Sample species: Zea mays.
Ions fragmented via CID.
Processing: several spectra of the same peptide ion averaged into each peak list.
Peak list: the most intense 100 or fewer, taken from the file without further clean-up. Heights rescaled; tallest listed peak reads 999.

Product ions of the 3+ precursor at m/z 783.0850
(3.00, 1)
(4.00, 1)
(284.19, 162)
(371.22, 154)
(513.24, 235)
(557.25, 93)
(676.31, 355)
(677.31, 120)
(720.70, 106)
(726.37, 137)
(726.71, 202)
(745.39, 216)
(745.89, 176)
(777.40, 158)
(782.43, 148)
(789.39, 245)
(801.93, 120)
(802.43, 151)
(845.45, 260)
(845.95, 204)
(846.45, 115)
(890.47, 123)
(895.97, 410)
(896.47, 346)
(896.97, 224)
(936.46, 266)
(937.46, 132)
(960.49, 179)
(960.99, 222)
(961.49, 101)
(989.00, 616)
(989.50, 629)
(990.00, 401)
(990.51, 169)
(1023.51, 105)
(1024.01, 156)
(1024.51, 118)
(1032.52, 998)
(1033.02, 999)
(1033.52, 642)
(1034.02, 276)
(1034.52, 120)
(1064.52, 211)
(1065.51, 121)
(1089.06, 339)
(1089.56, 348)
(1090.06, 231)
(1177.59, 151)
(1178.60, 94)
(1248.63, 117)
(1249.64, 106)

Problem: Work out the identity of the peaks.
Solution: y4 (513.24), y5 +Y (676.31), y6 +L (789.39), y7 +F (936.46), y8 +Q (1064.52), y9 +L (1177.59), y10 +A (1248.63), y13++ +IQL (801.93), y14++ +S (845.45), y15++ +T (895.97), y16++ +E (960.49), y17++ +G (989.00), y18++ +S (1032.52), y19++ +L (1089.06), y19+++ (726.37), b3 +GIL (284.19), b4 +S (371.22), y18-H2O++ (1023.51), y18-NH3++ (1024.01), precursor-NH3+++ (777.40), y5 isotope (677.31), y19+++ isotope (726.71), y13++ isotope (802.43), y14++ isotope (845.95), y14++ 2nd isotope (846.45), y15++ isotope (896.47), y15++ 2nd isotope (896.97), y7 isotope (937.46), y16++ isotope (960.99), y16++ 2nd isotope (961.49), y17++ isotope (989.50), y17++ 2nd isotope (990.00), y17++ 3rd isotope (990.51), y18-NH3++ isotope (1024.51), y18++ isotope (1033.02), y18++ 2nd isotope (1033.52), y18++ 3rd isotope (1034.02), y8 isotope (1065.51), y19++ isotope (1089.56), y19++ 2nd isotope (1090.06), y9 isotope (1178.60), y10 isotope (1249.64)

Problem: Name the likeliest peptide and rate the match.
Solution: GILSGETSIQLALQFLYSHNR
How sure: 99%